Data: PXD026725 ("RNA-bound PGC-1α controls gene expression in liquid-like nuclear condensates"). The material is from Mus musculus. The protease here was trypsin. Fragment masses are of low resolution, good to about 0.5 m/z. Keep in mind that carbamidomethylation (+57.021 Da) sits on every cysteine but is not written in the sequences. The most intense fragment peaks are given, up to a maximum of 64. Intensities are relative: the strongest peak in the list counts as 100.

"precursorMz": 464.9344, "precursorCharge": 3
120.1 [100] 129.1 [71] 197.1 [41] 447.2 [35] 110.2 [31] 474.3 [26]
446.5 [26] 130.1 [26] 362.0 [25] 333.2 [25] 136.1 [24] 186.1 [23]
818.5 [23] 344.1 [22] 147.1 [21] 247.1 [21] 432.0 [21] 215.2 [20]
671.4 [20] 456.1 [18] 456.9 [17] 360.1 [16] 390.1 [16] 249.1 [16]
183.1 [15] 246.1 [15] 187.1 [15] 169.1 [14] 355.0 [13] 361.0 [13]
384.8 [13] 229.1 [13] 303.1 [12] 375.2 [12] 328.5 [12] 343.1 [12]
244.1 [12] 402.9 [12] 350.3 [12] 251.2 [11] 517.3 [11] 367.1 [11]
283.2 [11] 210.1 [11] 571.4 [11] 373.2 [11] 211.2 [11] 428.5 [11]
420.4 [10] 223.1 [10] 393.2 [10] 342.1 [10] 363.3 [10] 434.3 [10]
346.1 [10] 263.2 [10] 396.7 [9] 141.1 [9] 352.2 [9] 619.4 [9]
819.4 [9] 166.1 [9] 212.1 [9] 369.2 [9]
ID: ELFGKFGPALSVK, very strong, 99%
Modified residues: none
Formula: C67H105N15O17
Monoisotopic mass: 1391.7813 Da
Precursor mass error: +0.1 ppm
Intensity explained: 32%
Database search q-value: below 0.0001
Taxon: Mus musculus
Ion assignments: 147.1 y1 +K, 246.1 y2 +V, 333.2 y3 +S, 517.3 y5 +AL, 671.4 y7 +GP, 818.5 y8 +F, 447.2 b4, 129.1 y1-H2O, 215.2 a2, 390.1 b3 or b7^2+, 120.1 F immonium, 819.4 y8 isotope